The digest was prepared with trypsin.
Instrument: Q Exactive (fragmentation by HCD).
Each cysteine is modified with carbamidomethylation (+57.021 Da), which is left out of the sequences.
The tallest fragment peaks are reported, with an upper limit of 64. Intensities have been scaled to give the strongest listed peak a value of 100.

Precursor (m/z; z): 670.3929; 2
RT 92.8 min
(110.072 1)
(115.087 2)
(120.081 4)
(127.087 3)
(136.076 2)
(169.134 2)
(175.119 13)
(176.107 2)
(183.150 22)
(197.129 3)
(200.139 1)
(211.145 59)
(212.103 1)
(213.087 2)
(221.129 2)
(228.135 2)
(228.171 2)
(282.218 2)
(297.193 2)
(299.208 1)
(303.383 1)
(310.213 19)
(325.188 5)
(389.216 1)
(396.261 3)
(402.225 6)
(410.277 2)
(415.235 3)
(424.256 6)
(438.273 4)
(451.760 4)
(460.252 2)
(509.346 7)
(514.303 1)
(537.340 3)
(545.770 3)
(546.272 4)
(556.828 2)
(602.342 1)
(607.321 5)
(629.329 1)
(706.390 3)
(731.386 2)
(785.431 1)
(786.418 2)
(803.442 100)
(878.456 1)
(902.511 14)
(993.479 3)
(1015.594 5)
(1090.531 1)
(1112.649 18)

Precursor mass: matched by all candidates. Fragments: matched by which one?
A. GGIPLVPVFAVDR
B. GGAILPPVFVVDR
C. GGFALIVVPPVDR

A. Ion types: b and y; matched: 16 for A, 2 for B and 2 for C.

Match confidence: 0.99
Fragment annotation: immonium F = 120.081; internal VP-CO = 169.134; y1 = 175.119; internal IP-CO = 183.150; internal VP = 197.129; a3 = 200.139; internal IP = 211.145; b3 = 228.135; a4 = 297.193; internal PLV = 310.213; b4 = 325.188; y3 = 389.216; y7²⁺ = 402.225; a5 = 410.277; internal PVFA = 415.235; b5 = 438.273; y8²⁺ = 451.760; y4 = 460.252; a6 = 509.346; internal PVFAV = 514.303; b6 = 537.340; y10²⁺ = 556.828; y5 = 607.321; internal PVFAVD = 629.329; y6 = 706.390; y7-H2O = 785.431; y7-NH3 = 786.418; y7 = 803.442; y8 = 902.511; y9 = 1015.594; y10 = 1112.649